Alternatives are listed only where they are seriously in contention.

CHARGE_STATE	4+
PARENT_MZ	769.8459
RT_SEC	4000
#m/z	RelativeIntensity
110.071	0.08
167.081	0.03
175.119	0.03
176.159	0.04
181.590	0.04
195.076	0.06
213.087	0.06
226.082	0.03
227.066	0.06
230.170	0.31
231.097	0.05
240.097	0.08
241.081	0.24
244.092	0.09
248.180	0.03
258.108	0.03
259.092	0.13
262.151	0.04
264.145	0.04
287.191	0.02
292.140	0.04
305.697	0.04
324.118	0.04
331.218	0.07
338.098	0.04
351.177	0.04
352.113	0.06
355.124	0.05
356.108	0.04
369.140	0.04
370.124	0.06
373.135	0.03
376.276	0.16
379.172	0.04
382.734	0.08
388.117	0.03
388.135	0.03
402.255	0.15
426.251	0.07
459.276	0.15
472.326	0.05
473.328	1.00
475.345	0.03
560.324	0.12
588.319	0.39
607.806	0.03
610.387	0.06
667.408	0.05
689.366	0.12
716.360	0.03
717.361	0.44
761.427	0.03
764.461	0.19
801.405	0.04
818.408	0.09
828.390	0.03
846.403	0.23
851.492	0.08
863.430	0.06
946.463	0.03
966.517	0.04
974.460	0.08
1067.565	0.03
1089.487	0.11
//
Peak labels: imm. H (110.071); tag ion (230.170); int(EE-CO) (231.097); int(EQ-H2O) (240.097); int(EE-H2O) (241.081); int(QD) (244.092); int(EQ) (258.108); int(EE) (259.092); int(PGH) (292.140); y3^2+ (305.697); b1 (331.218); int(EQD-H2O) (355.124); int(EEE-H2O) (370.124); int(EQD) (373.135); y1 (376.276); int(SPGH) (379.172); y5^2+ (382.734); int(EEE) (388.135); b2 (402.255); y6^2+ (426.251); b3 (459.276); y2 (473.328); a4 (560.324); b4 (588.319); y9^2+ (607.806); y3 (610.387); y4 (667.408); a5 (689.366); b5 (717.361); y5 (764.461); a6 (818.408); b6-H2O (828.390); b6 (846.403); y6 (851.492); a7 (946.463); y7 (966.517); b7 (974.460); y8 (1067.565); b8 (1089.487)
Candidate: (tmt)-TAGEEEQDQEEEEEM(ox)TDSPGHPK(tmt) [99%]
Precursor mass error: +1.3 ppm
Explained intensity: 84%
Backbone bonds with an ion: 17 of 22
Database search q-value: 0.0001
Protein match: Canopy FGF signaling regulator 4 (CNPY4, A0A0B8RT24)
Residues: 213-235
Observed mass: 3075.354 Da

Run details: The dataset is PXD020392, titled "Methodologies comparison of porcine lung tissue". The origin of the sample is Sus scrofa domesticus. The sample: material: lung tissue; tmt mix: control and hydrogen sulfide inhalation lung samples; fraction: fraction 4. The digesting enzyme was trypsin. Fragmentation was carried out by HCD, with Orbitrap Fusion Lumos as the instrument.